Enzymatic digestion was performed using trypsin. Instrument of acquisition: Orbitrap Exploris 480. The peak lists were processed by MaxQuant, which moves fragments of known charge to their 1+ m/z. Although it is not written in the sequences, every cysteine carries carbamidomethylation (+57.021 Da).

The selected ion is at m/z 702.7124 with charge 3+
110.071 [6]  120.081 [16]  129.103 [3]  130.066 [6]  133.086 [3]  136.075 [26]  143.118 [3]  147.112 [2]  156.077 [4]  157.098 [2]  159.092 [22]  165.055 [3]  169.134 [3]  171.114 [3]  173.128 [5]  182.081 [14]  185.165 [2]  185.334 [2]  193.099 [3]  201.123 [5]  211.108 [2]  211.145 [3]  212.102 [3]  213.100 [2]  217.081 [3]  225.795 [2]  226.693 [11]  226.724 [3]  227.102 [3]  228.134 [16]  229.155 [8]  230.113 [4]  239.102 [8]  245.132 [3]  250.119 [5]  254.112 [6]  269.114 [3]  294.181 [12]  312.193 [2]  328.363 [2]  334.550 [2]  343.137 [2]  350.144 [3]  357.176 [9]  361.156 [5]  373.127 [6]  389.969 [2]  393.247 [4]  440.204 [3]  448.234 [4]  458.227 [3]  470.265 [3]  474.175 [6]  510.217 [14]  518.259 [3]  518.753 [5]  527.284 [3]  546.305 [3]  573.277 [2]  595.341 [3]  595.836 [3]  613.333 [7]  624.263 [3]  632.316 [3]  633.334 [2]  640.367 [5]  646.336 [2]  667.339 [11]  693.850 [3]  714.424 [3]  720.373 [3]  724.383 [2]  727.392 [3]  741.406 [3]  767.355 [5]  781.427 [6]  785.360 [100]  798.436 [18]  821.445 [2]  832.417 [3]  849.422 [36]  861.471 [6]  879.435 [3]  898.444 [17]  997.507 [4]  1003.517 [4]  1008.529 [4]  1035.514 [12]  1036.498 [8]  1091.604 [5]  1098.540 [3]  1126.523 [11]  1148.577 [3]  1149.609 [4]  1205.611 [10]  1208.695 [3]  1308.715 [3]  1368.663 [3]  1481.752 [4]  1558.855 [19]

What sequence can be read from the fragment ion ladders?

The precursor has m/z 702.7124 and charge 3+, which gives a neutral mass of 2105.115 Da.

Take water plus a proton (19.018) as the start and read the y series from the C-terminus:
y1 156.077: +137.059 = H
y2 213.100: +57.023 = G
y3 373.127: +160.027 = C(+57.02)
y4 474.175: +101.048 = T
y? 785.360: +311.185 = an unresolved gap
y? 898.444: +113.084 = L/I
y? 997.507: +99.063 = V
y? 1098.540: +101.033 = T
Remainder from the last y ion to MH+: 1007.58 = an unresolved gap

Starting from a proton (1.007), the b series reads from the N-terminus:
b2 228.134: +227.127 = a gap that may be A + R, or L/I + N, or Q + V (this step gives no order)
b3 357.176: +129.042 = E
b4 470.265: +113.089 = L/I
b5 527.284: +57.019 = G
b6 640.367: +113.083 = L/I
b7 727.392: +87.025 = S
b8 798.436: +71.044 = A
b? 1208.695: +410.259 = an unresolved gap

b 798.436 plus y 1098.540 differs from the neutral mass plus two protons by 210.15 = a gap that may be L/I + P (this step gives no order)

Combined: (227.127 Da)ELGLSA(210.15 Da)TVL(311.185 Da)TCGH. These steps give only the mass of each gap. I and L are not distinguished.

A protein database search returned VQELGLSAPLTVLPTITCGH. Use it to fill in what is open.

VQ accounts for the 227.127 gap (calc. 227.127).
PL accounts for the 210.15 gap (calc. 210.137).
PTI accounts for the 311.185 gap (calc. 311.185).
Its calculated mass is 2105.119 Da, and the precursor gives 2105.115.

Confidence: confident, 99%
Peak identities:
156.077: y1+
213.100: y2+
373.127: y3+
474.175: y4+
785.360: y7+
898.444: y8+
997.507: y9+
1098.540: y10+
1308.715: y12+
228.134: b2+
357.176: b3+
470.265: b4+
527.284: b5+
640.367: b6+
727.392: b7+
798.436: b8+
1208.695: b12+
767.355: y7-H2O+
781.427: y15-H2O++
211.108: b2-NH3+
1091.604: b11-H2O+
294.181: internal-PLT-H2O
312.193: internal-PLT
110.071: imm. H